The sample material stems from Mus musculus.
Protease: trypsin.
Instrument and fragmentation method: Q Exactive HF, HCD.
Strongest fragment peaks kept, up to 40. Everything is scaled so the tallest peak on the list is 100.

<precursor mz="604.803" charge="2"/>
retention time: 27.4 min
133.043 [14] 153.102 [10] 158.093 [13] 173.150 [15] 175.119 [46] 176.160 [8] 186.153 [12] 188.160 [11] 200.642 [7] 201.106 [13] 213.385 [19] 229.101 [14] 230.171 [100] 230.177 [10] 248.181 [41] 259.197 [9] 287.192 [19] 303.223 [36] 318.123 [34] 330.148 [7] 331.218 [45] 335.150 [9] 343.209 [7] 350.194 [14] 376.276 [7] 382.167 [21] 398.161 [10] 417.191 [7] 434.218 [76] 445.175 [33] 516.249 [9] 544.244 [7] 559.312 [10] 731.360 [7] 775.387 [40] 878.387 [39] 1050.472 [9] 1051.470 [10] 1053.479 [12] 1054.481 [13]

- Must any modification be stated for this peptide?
  Yes, it carries a TMT 6/10/11-plex tag on the N-terminus and carbamidomethylation on C7.

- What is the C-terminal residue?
  It is arginine (R).

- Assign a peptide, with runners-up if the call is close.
  [TMT6plex]-TPMTDVC[Carbamidomethyl]R
Confidence in the match: 99%

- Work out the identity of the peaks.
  {"imm. C(cam)": 133.04, "y1-NH3": 158.09, "y1": 175.12, "internal PM-CO": 201.11, "internal PM": 229.10, "cleaved tag": 230.17, "a1": 303.22, "y2-NH3": 318.12, "internal PMT": 330.15, "b1": 331.22, "y2": 335.15, "y6-H2O++": 382.17, "y3-NH3": 417.19, "y3": 434.22, "internal PMTD": 445.18, "internal PMTDV": 544.24, "b3": 559.31, "b5": 775.39, "y7": 878.39}

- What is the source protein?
  Laminin subunit beta-1 (Lamb1, P02469), residues 749 to 756.